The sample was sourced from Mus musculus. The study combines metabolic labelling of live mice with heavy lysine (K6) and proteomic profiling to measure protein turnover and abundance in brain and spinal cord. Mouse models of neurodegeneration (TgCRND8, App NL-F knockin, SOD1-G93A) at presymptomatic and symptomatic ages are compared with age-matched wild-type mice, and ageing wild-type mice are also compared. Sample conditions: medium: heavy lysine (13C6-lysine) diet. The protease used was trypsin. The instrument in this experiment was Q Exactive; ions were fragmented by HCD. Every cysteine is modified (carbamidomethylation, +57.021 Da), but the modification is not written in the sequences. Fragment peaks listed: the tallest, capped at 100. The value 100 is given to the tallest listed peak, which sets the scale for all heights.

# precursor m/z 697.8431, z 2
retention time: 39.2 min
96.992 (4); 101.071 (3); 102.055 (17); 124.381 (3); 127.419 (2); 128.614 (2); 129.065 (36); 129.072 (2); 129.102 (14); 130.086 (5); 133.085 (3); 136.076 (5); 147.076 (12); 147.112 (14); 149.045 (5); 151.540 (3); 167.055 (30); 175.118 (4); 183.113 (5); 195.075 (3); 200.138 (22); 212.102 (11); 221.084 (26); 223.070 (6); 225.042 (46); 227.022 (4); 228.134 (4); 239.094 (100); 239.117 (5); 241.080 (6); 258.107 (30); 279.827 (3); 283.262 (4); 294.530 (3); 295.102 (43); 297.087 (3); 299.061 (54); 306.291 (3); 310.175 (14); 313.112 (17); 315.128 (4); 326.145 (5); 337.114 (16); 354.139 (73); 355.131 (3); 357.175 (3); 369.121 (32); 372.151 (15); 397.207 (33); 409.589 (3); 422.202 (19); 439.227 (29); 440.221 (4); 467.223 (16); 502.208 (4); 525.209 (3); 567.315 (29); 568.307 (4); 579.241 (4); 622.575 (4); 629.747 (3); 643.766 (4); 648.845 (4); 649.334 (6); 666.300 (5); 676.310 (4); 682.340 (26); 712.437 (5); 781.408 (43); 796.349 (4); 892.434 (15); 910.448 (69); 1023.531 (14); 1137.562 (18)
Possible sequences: {"EQNIEVDGLSYK": "firm"}
Elemental formula: C60H95N15O23
Calculated monoisotopic mass: 1393.6725 Da
Intensity explained: 43%
Bonds covered: 9 of 11
Protein: Netrin receptor DCC (Dcc, P70211)
Position in protein: 573-584
Taxon: Mus musculus
Matched peaks: Imm-Q (101.071); a1 (102.055); y1-H2O (129.102); y1-NH3 (130.086); Imm-Y (136.076); y1 (147.112); NI-CO internal (200.138); NI internal (228.134); b2-NH3 (241.080); b2 (258.107); y2 (310.175); b3-H2O (354.139); NIE internal (357.175); b3 (372.151); y3 (397.207); b4-H2O (467.223); y5 (567.315); y6 (682.340); y7 (781.408); y8-H2O (892.434); y8 (910.448); y9 (1023.531)